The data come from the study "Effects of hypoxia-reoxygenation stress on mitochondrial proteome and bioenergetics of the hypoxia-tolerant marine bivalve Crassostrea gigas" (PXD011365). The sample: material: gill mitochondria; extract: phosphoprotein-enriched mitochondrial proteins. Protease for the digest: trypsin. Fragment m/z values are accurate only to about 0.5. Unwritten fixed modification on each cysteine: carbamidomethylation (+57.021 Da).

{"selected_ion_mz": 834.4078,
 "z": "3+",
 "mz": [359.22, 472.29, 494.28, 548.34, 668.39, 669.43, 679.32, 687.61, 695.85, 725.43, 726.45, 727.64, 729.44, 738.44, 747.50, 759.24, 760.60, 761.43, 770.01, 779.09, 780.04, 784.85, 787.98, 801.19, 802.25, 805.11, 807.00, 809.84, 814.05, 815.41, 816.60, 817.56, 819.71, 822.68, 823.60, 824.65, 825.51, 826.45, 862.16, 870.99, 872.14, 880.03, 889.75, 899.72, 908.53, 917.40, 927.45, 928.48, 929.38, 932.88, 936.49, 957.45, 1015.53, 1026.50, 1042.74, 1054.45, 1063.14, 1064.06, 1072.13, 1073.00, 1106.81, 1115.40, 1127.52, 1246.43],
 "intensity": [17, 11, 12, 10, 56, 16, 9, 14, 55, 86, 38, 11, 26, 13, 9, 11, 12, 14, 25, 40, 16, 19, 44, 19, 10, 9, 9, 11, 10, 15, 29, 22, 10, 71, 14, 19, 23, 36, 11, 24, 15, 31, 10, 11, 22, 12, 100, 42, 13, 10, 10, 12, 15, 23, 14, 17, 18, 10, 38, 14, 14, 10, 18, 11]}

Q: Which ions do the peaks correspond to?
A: [(359.22, "y3"), (472.29, "y4"), (668.39, "y6"), (725.43, "y7"), (826.45, "y8"), (927.45, "y9"), (1026.50, "y10"), (1127.52, "y11"), (1042.74, "y20²⁺"), (759.24, "b7"), (1246.43, "b12"), (738.44, "b14²⁺"), (787.98, "b15²⁺"), (917.40, "b18²⁺"), (1015.53, "b20²⁺"), (1072.13, "b21²⁺"), (729.44, "b14-H2O²⁺"), (880.03, "b17-H2O²⁺"), (908.53, "b18-H2O²⁺"), (1063.14, "b21-H2O²⁺"), (779.09, "y15²⁺ or b15-H2O²⁺"), (1106.81, "y21²⁺ or b22-H2O²⁺"), (669.43, "y6 isotope"), (726.45, "y7 isotope"), (928.48, "y9 isotope")]

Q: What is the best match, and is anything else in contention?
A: SSDKPEDGQSQSQTVTTGPVLSPR
Estimated confidence: almost certain

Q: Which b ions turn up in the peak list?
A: b7, b12, b14, b15, b18, b20 and b21.

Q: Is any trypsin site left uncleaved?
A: No site was missed.

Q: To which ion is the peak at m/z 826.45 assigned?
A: m/z 826.45 represents y8, namely the last 8 residues (TGPVLSPR), charge 1+.